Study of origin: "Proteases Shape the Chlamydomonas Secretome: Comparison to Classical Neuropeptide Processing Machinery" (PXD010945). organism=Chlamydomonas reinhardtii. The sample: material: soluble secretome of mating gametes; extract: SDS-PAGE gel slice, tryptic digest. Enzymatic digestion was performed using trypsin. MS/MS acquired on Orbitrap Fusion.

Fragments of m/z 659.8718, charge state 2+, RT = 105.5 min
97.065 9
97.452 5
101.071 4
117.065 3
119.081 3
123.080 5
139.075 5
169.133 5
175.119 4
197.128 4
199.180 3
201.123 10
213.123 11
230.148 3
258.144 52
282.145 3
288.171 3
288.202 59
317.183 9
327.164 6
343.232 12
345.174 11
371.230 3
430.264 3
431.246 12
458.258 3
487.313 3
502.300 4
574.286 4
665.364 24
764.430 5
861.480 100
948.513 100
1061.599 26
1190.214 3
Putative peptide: SGLISPVYVDLR
Estimated confidence: 99%
Elemental formula: C60H99N15O18; Monoisotopic mass: 1317.7293 Da; Precursor mass error: -0.2 ppm; Intensity explained: 84%; Backbone bonds with an ion: 8 of 11; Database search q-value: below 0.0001; From protein: Uridine 5'-monophosphate synthase (CHLRE_01g048950v5, A0A2K3E7W9); Stretches of unproven order: S1-L3, V9-D10
Labelled peaks:
- a2, 117.065
- int(PV-CO), 169.133
- y1, 175.119
- int(PV), 197.128
- int(IS), 201.123
- a3, 230.148
- b3, 258.144
- y2, 288.202
- a4, 343.232
- b4, 371.230
- a5, 430.264
- y7^2, 431.246
- b5, 458.258
- y4, 502.300
- int(PVYVD), 574.286
- y5, 665.364
- y6, 764.430
- y7, 861.480
- y8, 948.513
- y9, 1061.599